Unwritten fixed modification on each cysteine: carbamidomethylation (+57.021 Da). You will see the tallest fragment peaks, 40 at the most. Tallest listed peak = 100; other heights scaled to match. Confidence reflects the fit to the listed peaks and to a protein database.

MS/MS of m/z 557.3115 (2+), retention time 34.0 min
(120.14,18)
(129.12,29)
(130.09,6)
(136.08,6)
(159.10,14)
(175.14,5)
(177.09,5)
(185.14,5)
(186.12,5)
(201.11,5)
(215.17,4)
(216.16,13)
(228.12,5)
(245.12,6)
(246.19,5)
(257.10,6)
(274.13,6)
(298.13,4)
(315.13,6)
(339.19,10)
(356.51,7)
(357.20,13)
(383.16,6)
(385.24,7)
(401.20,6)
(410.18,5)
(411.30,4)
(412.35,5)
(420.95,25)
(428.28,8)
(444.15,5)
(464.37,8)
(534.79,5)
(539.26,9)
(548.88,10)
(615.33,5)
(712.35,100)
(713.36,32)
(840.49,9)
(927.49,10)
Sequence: WSKPNVNLR [high, 99%]
Mods: none | Chemical formula: C50H80N16O13 | Calculated mass: 1112.6091 Da | Precursor mass error: -0.6 ppm | Intensity explained: 46% | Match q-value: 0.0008 | Protein match: Titin (TTN, Q8WZ42) | Measured neutral mass: 1112.608 Da | Cleavage: one end was not made by the enzyme | Residues the ladder does not order: N5-L8
Matched peaks:
712.35	y6+
713.36	y6+ isotope
420.95	y7++
927.49	y8+
840.49	y7+
464.37	y8++
257.10	b2-NH3+
274.13	b2+
175.14	y1+
615.33	y5+

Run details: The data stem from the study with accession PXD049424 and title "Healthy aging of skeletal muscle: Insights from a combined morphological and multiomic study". organism=Homo sapiens. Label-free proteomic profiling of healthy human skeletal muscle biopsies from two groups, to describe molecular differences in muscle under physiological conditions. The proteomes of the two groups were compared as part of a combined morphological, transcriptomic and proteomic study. Cryosections lysed in SDS buffer with sonication, reduced (TCEP), alkylated (IAA), S-Trap trypsin digestion; nano-LC C18 120 min gradient, DIA acquisition on Orbitrap with iRT standards; MaxQuant library-based LFQ. The sample was digested using trypsin. Which instrument and fragmentation? Orbitrap Fusion Lumos and HCD. Low-resolution MS/MS; allow 0.5 m/z on fragment masses.